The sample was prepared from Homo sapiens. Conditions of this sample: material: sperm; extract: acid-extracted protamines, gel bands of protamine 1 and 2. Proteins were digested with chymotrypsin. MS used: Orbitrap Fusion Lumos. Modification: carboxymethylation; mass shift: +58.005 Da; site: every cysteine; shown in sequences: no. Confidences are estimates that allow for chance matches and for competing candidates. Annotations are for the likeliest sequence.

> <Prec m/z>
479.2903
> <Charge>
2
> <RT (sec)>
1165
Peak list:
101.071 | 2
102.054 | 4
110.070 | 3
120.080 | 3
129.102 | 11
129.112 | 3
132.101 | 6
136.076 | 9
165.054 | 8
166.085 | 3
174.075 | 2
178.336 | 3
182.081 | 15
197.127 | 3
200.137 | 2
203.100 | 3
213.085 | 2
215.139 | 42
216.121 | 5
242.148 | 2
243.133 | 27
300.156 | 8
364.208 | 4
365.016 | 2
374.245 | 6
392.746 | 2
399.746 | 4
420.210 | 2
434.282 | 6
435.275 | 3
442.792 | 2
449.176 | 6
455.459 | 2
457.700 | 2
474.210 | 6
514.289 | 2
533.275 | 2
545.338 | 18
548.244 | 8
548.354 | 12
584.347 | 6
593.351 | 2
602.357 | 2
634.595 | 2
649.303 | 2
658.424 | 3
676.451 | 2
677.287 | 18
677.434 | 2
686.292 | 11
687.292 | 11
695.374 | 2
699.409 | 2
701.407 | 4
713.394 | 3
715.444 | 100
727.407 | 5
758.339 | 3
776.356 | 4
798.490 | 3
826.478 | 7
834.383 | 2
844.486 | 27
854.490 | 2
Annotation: 132.101 is y1 +L, 545.338 is y5, 658.424 is y6 +I, 715.444 is y7 +G, 844.486 is y8 +E, 243.133 is b2 +LE, 300.156 is b3 +G, 727.407 is b7, 364.208 is b7++, 826.478 is b8 +V, 215.139 is a2, 699.409 is a7, 102.054 is imm(E), 129.112 is imm(R)
Best match: LEGISRAVL (99%)
Chemical formula: C42H76N12O13 | Intensity explained: 54% | From protein: Calcium-binding tyrosine phosphorylation-regulated protein (CABYR, O75952) | Protein's organism: Homo sapiens | Neutral mass: 956.566 Da